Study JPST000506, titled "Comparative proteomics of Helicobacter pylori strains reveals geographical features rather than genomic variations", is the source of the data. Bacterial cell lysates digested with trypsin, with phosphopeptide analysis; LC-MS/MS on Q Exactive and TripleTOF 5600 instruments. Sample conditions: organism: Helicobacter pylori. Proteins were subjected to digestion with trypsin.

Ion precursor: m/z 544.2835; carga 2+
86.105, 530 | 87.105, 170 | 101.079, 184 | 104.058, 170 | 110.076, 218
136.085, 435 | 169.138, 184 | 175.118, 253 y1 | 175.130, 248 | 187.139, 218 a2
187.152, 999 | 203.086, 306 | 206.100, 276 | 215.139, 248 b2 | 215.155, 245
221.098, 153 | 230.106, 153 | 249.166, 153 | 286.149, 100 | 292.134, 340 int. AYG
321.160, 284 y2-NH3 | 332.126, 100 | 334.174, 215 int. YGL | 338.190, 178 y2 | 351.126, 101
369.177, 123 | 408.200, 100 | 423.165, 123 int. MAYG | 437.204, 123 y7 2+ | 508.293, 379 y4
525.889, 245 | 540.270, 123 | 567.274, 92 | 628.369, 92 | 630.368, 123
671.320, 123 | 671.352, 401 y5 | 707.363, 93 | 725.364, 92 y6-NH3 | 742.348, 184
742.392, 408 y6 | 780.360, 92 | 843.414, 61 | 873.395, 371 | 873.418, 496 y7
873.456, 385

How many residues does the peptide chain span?
It contains 9 residues.

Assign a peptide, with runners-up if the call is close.
TLMAYGLYR
Probability correct: 0.99
Not ruled out: none close

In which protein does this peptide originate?
Outer membrane protein HopI (BCM300_01094, A0A238GWC4, Helicobacter pylori), residues 488 to 496; number of other genes with the same peptide: 29.

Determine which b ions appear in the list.
b2.

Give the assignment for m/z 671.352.
What appears at m/z 671.352 is y5, namely the last 5 residues (YGLYR), charge 1+.